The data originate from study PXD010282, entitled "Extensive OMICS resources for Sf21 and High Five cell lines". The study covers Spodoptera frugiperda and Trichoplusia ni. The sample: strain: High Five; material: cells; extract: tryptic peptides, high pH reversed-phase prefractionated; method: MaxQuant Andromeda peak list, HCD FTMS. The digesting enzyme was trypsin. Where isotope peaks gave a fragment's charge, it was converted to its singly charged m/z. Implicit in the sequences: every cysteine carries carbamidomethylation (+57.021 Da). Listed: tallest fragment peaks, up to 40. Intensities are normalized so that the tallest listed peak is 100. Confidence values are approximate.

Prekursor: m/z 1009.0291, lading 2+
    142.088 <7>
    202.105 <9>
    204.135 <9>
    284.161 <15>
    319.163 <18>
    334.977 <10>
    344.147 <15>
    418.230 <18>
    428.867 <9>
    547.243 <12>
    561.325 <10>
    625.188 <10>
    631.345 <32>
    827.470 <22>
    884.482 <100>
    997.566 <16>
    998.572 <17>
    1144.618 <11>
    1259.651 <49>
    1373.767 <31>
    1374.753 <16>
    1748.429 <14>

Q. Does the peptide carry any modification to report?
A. The answer is yes: deamidation on N17.

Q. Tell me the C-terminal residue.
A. K (lysine).

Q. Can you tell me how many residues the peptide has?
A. The peptide has 19 residues.

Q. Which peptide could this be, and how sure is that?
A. {"TTVEDVLDFLGPVNVVN(deam)GK": 0.99}

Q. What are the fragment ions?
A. y_9 at 884.482, y_12 at 1259.651, y_6 at 631.345, y_8 at 827.470, y_3 at 319.163, y_4 at 418.230, y_10 13C at 998.572, y_10 at 997.566, internal VED at 344.147, b_3-H2O at 284.161, y_11 at 1144.618, y_2 at 204.135

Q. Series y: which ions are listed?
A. y2, y3, y4, y6, y8, y9, y10, y11 and y12.